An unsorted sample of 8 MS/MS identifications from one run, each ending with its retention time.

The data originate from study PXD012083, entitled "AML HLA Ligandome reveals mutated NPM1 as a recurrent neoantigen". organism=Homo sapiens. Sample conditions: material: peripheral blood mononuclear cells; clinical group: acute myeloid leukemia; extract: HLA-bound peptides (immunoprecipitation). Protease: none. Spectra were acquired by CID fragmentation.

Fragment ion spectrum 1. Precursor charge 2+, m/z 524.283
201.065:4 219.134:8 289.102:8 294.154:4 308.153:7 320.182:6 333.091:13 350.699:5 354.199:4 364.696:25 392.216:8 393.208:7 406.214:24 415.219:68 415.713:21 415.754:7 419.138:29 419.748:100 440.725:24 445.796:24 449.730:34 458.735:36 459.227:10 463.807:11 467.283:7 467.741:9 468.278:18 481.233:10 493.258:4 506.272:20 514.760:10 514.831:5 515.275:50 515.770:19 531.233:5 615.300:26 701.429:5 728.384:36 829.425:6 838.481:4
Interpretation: SRFSHLTSL (99%)
Annotated peaks: 219.134 -> y2, 308.153 -> b5++, 320.182 -> y3, 364.696 -> b6++, 406.214 -> b7-H2O++, 415.219 -> b7++, 449.730 -> b8-H2O++, 458.735 -> b8++, 515.275 -> precursor-H2O++, 515.770 -> precursor-NH3++, 615.300 -> b5, 728.384 -> b6, 829.425 -> b7
RT: 92.1 min

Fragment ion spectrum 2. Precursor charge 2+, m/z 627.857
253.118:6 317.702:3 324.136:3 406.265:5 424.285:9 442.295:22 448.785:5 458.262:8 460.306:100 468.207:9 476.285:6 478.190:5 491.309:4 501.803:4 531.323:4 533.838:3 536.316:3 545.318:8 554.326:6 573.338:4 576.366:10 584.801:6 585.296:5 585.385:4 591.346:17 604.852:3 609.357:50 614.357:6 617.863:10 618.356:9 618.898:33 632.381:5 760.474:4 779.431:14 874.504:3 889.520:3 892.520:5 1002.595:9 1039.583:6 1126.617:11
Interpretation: KSFLGVKELSF (99%)
Annotated peaks: 253.118 -> y2, 458.262 -> internal KELS, 476.285 -> b4, 501.803 -> b9++, 536.316 -> b10-H2O++, 545.318 -> b10++, 614.357 -> b6-H2O, 632.381 -> b6, 760.474 -> b7, 779.431 -> y7, 874.504 -> y8-H2O, 889.520 -> b8, 892.520 -> y8, 1002.595 -> b9, 1039.583 -> y9, 1126.617 -> y10
RT: 138.9 min

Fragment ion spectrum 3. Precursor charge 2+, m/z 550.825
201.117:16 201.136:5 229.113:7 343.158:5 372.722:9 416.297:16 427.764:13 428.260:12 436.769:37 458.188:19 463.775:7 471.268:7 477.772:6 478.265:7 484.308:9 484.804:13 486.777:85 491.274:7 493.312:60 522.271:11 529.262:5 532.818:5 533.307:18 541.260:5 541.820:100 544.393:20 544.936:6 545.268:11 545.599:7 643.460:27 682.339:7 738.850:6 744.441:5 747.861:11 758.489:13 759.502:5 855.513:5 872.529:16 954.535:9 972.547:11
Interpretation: DINDVKRLK (99%)
Annotated peaks: 343.158 -> b3, 416.297 -> y3, 427.764 -> y7-H2O++, 428.260 -> y7-NH3++, 436.769 -> y7++, 458.188 -> b4, 477.772 -> b8++, 484.308 -> y8-H2O++, 493.312 -> y8++, 541.820 -> precursor-H2O++, 544.393 -> y4, 643.460 -> y5, 758.489 -> y6, 872.529 -> y7, 954.535 -> b8
RT: 43.7 min

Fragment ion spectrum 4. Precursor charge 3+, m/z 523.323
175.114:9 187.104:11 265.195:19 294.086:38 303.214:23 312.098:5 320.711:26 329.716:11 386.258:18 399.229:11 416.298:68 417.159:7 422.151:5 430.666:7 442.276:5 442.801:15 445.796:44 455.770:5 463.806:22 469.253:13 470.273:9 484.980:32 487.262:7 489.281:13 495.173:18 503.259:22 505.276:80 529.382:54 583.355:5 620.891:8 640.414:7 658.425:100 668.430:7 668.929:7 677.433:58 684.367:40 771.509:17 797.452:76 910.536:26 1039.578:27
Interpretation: DVIRAELLEIIKR (99%)
Annotated peaks: 265.195 -> y4++, 303.214 -> y2, 320.711 -> y5-H2O++, 329.716 -> y5++, 386.258 -> y6++, 399.229 -> b7++, 416.298 -> y3, 442.801 -> y7++, 455.770 -> b8++, 470.273 -> internal IRAE, 484.980 -> y12+++, 529.382 -> y4, 620.891 -> y10++, 640.414 -> y5-H2O, 658.425 -> y5, 668.430 -> y11-H2O++, 668.929 -> y11-H2O++ iso1, 677.433 -> y11++, 684.367 -> b6, 771.509 -> y6, 797.452 -> b7, 910.536 -> b8, 1039.578 -> b9
RT: 147.2 min

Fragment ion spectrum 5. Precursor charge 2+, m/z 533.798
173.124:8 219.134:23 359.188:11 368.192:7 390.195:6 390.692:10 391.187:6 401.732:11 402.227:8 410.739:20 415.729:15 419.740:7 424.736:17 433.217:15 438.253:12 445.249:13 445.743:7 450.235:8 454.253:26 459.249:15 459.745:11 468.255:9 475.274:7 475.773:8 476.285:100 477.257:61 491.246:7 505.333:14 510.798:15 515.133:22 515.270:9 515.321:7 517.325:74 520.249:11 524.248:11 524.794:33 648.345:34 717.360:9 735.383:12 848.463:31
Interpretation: DRFTKSISI (99%)
Annotated peaks: 219.134 -> y2, 359.188 -> b6-H2O++, 368.192 -> b6++, 415.729 -> b7-H2O++, 424.736 -> b7++, 459.249 -> b8-H2O++, 459.745 -> b8-NH3++, 468.255 -> b8++, 476.285 -> y8++, 520.249 -> b4, 524.794 -> precursor-H2O++, 648.345 -> b5, 717.360 -> b6-H2O, 735.383 -> b6, 848.463 -> b7
RT: 94.0 min

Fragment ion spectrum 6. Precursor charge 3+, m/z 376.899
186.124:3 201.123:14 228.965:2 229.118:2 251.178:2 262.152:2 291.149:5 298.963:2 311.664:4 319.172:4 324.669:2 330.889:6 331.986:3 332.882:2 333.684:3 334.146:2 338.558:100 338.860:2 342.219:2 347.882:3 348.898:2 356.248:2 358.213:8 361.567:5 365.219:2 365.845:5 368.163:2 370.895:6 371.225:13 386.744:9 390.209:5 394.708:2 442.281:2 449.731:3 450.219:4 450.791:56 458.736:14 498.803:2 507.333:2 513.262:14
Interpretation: DIKRIIQSR (98%)
Annotated peaks: 201.123 -> a2, 229.118 -> b2, 262.152 -> y2, 338.558 -> y8+++, 370.895 -> precursor-H2O+++, 371.225 -> precursor-NH3+++, 386.744 -> y6++, 390.209 -> y3, 442.281 -> y7-NH3++, 450.791 -> y7++, 507.333 -> y8++
RT: 60.7 min

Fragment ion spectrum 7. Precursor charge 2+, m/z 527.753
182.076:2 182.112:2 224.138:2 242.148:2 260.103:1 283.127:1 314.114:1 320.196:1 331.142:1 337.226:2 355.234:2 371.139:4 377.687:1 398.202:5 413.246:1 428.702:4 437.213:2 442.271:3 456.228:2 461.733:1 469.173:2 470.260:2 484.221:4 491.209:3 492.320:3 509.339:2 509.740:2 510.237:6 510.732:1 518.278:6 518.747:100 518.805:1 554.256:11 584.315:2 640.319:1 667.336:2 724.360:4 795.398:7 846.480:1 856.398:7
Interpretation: QMAGLRDTY (99%)
Annotated peaks: 242.148 -> internal AGL, 260.103 -> b2, 283.127 -> y2, 314.114 -> b3-NH3, 331.142 -> b3, 371.139 -> b4-NH3, 377.687 -> b7-H2O++, 398.202 -> y7++, 428.702 -> b8-NH3++, 437.213 -> b8++, 484.221 -> b5-NH3, 518.747 -> precursor-H2O++, 554.256 -> y4, 640.319 -> b6-NH3, 667.336 -> y5, 724.360 -> y6, 795.398 -> y7, 856.398 -> b8-NH3
RT: 75.4 min

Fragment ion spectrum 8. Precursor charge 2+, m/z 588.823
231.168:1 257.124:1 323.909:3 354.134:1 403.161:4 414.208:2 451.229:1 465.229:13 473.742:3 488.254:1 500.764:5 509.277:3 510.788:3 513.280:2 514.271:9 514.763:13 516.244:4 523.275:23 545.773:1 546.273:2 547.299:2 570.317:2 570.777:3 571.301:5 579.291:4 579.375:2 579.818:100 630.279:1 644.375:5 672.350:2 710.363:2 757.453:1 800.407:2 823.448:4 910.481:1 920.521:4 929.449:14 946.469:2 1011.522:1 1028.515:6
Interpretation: QQYLRQEVL (99%)
Annotated peaks: 231.168 -> y2, 257.124 -> b2, 403.161 -> b3-NH3, 414.208 -> internal RQE, 465.229 -> b7-NH3++, 473.742 -> b7++, 513.280 -> internal RQEV, 514.271 -> b8-H2O++, 514.763 -> b8-NH3++, 516.244 -> b4-NH3, 523.275 -> b8++, 579.818 -> precursor-H2O++, 644.375 -> y5, 672.350 -> b5-NH3, 757.453 -> y6, 800.407 -> b6-NH3, 920.521 -> y7, 929.449 -> b7-NH3, 946.469 -> b7, 1028.515 -> b8-NH3
RT: 95.2 min